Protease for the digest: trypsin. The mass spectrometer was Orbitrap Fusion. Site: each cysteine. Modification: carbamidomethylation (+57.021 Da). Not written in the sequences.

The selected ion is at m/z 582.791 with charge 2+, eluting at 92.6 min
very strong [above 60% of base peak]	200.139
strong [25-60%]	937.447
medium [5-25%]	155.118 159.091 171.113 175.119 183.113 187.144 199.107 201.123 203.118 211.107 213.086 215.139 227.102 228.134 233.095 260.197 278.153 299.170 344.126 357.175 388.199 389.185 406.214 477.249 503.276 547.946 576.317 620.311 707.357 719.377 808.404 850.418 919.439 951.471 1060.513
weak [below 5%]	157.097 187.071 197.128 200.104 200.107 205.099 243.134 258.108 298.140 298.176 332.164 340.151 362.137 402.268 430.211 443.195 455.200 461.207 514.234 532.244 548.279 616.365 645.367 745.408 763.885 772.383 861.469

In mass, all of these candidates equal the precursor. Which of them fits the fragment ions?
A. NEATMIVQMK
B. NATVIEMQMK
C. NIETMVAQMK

NIETMVAQMK, listed as C. Matched fragment ions of the b and y series: 2 for A, 2 for B and 9 for C.

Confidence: confident, 99%
What each peak is:
200.139  a2
937.447  y8
228.134  b2
477.249  y4
808.404  y7
576.317  y5
215.139  int IE-CO
278.153  y2
171.113  int VA
919.439  y8-H2O
389.185  y3-NH3
406.214  y3
707.357  y6
388.199  y3-H2O
357.175  b3
211.107  b2-NH3
344.126  int ETM-H2O
233.095  int TM
299.170  int VAQ
243.134  int IE
200.104  int AQ
362.137  int ETM
430.211  int MVAQ
461.207  int ETMV
205.099  int TM-CO
332.164  int TMV
340.151  b3-NH3